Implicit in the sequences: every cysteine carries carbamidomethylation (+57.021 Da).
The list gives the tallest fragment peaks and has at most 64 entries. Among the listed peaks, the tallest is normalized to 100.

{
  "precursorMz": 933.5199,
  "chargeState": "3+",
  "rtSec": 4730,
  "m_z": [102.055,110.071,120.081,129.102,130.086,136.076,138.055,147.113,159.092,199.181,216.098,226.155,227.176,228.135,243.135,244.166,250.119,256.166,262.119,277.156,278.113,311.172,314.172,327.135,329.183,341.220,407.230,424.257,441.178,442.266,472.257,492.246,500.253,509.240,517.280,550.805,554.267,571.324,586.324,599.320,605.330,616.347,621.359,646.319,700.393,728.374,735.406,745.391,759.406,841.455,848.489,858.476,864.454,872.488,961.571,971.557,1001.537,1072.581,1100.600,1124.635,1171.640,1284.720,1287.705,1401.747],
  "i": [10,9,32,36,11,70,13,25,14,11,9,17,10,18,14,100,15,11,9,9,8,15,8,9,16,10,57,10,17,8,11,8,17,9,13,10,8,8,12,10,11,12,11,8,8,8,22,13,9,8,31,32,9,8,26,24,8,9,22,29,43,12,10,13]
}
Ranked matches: {"VGVFNVELLEALLNYYILNTLYPK": "99%"}
Modified residues: none | Explained intensity: 83% | Backbone bonds with an ion: 19 of 23 | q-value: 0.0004 | Protein match: Lipopolysaccharide-binding protein (LOC113937934, A0A6J2FBL2) | Neutral mass: 2797.538 Da | Stretches of unproven order: V1-V3, F4-N5, T20-L21
Ions assigned: y1 147.11, y2 244.17, y3 407.23, y5 621.36, y6 735.41, y7 848.49, y8 961.57, y9 1124.64, y10 1287.71, y11 1401.75, b3 256.17, b5 517.28, b6 616.35, b7 745.39, b8 858.48, b9 971.56, b10 1100.60, b11 1171.64, b12 1284.72, y1-NH3 130.09, y2-H2O 226.16, b5-NH3 500.25, b6-NH3 599.32, b8-NH3 841.46, a2 129.10, int LL-CO 199.18, int NT 216.10, int LL 227.18, int LN 228.14, int EL 243.14, int NY-CO 250.12, int FN 262.12, int YI 277.16, int NY 278.11, int LNT-H2O 311.17, int LEA 314.17, int YY 327.14, int LNT 329.18, int LLN 341.22, int NYY 441.18, int ILNT 442.27, int NTLY 492.25, immonium E 102.06, immonium F 120.08, immonium Y 136.08

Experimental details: The sample is from Zalophus californianus. The peptides come from proteins digested with trypsin. Spectrometer: Orbitrap Fusion Lumos.